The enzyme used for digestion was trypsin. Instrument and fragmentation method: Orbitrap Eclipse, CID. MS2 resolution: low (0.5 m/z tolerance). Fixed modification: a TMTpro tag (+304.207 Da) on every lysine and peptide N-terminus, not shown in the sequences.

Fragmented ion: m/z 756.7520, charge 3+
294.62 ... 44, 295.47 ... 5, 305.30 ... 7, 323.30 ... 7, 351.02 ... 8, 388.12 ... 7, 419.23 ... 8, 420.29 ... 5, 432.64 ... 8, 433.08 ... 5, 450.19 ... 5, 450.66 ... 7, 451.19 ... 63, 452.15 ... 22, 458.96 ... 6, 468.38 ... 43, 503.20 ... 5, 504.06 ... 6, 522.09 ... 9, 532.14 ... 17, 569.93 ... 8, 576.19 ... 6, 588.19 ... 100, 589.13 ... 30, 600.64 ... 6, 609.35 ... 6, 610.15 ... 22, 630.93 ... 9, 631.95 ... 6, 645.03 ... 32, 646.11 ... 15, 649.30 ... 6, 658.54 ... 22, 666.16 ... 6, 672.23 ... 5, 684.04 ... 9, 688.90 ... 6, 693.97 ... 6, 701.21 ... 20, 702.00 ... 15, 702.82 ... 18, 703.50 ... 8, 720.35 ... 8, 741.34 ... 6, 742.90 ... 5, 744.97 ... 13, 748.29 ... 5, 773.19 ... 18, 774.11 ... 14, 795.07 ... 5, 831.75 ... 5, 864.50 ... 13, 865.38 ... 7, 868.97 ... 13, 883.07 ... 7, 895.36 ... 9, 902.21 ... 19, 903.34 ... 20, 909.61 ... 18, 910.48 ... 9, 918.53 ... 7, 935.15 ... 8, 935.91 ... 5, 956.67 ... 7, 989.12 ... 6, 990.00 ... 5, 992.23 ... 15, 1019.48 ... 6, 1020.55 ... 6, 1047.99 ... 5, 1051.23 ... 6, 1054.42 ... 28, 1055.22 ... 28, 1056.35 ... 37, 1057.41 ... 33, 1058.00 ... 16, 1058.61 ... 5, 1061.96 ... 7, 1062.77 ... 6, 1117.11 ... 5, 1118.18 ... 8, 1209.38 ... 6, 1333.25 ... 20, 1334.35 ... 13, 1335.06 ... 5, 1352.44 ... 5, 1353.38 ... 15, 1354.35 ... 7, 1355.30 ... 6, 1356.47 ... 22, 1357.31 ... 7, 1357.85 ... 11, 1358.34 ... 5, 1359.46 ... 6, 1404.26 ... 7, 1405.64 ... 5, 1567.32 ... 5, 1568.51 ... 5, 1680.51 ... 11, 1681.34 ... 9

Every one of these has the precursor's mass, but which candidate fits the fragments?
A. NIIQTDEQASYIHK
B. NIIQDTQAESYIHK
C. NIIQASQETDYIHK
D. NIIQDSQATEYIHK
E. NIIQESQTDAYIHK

The answer is E, NIIQESQTDAYIHK. Looking at matched b and y ions, we get 20 for A, 19 for B, 18 for C, 17 for D and 24 for E.

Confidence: near certain
What each peak is: 294.62: y2(2+); 351.02: y3(2+); 432.64: y4(2+); 451.19: y1; 452.15: y1 13C; 468.38: y5(2+); 504.06: a2; 532.14: b2; 576.19: y7(2+); 588.19: y2; 589.13: y2 13C; 610.15: b8(2+); 645.03: b3; 646.11: b3 13C; 684.04: y9(2+) or y3-17; 701.21: y3; 702.82: b10(2+); 748.29: y10(2+); 773.19: b4; 864.50: y4; 865.38: y4 13C; 868.97: y12(2+); 902.21: b5; 909.61: b13(2+); 1333.25: b9; 1334.35: b9 13C; 1680.51: b12; 1681.34: b12 13C